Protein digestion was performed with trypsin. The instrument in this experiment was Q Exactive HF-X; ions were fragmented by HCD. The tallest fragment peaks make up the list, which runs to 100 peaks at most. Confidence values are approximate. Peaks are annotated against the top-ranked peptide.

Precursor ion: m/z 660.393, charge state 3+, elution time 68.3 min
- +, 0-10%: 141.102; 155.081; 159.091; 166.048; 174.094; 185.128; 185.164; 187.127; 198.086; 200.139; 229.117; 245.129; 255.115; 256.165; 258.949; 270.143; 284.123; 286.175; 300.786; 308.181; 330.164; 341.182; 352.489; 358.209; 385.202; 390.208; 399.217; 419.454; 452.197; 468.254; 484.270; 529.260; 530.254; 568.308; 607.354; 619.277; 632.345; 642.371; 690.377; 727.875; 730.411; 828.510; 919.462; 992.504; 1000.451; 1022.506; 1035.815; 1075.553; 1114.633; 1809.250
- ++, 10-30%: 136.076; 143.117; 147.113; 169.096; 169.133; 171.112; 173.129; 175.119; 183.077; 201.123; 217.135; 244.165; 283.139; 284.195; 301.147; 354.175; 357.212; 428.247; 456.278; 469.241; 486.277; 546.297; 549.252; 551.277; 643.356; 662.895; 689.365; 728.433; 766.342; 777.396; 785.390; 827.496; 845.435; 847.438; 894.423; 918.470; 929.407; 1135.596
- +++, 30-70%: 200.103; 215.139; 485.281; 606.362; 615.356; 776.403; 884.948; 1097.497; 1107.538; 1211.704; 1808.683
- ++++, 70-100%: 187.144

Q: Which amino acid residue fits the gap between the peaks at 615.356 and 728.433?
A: Gap of 113.077 observed, consistent with residue mass 113.084 for leucine or isoleucine (L/I).

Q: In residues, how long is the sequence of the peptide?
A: 19 residues.

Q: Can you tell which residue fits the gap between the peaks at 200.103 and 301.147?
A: They sit 101.044 apart, and that matches threonine (T) (residue mass 101.048).

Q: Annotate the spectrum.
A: y1 = 175.119, y5 = 615.356, y5++ = 308.181, y6 = 728.433, y7 = 827.496, y11 = 1211.704, y11++ = 606.362, y12++ = 662.895, b2 = 200.103, b3 = 301.147, b5 = 485.281, b2-NH3 = 183.077, b3-H2O = 283.139, b3-NH3 = 284.123, b4-H2O = 354.175, b5-NH3 = 468.254, ALA internal = 256.165, LAV internal = 284.195, TAL internal = 286.175, TALA internal = 357.212

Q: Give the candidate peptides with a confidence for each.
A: AQTALAVIPSSIVLPSQKR (firm, 99%)
Probable second peptide in the scan: TVTNAVVTVPAYFNDSQR, 3+, precursor 661.34. Ions: b2 = 201.123, y3 = 390.208, y5 = 619.277, y6 = 766.342, y7 = 929.407, y8 = 1000.451, y9 = 1097.497